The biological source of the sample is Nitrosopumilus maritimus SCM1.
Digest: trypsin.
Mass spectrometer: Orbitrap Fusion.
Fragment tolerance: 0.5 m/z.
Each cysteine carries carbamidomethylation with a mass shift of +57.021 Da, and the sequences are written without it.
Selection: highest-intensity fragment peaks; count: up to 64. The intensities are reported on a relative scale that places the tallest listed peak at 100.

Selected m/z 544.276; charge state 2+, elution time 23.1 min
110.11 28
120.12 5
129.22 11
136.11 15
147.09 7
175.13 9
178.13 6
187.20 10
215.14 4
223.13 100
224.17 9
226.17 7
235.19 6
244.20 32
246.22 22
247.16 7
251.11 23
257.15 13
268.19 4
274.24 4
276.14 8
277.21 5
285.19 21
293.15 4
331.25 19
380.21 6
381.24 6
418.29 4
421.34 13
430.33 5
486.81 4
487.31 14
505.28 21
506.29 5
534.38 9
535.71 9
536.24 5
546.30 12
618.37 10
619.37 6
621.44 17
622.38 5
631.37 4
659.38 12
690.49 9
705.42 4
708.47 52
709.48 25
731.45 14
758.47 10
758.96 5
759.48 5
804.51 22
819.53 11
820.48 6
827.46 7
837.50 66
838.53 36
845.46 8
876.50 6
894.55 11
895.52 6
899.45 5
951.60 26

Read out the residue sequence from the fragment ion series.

At charge 2+, a precursor m/z of 544.276 gives a neutral mass of 1086.537 Da.

In the y series, reading runs from the C-terminus and begins at water plus a proton (19.018):
y1 175.13: +156.11 = R
y2 274.24: +99.11 = V
y3 421.34: +147.10 = F
y4 534.38: +113.04 = L/I
y5 621.44: +87.06 = S
y6 708.47: +87.03 = S
y7 837.50: +129.03 = E
Subtract the last y ion from the whole peptide (MH+): 250.04 = a gap that could be H + L/I, or S + Y

b-ion series, N-terminus onward, starting at 1.007 (a proton):
b2 251.11: +250.10 = a gap that could be H + L/I, or S + Y
b3 380.21: +129.10 = E

From these steps alone: (250.10 Da)ESSLFVR. I and L are not distinguished.

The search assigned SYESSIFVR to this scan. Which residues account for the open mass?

The gap of 250.10 is SY, calculated 250.095.
Whole peptide: calculated 1086.535 Da, measured 1086.537.

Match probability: 99%
Fragment assignments: 120.12 = immonium F; 136.11 = immonium Y; 175.13 = y1; 223.13 = a2; 251.11 = b2; 257.15 = y2-NH3; 274.24 = y2; 380.21 = b3; 421.34 = y3; 534.38 = y4; 536.24 = b5-H2O; 621.44 = y5; 622.38 = y5 isotope; 690.49 = y6-H2O; 708.47 = y6; 709.48 = y6 isotope; 819.53 = y7-H2O; 837.50 = y7; 838.53 = y7 isotope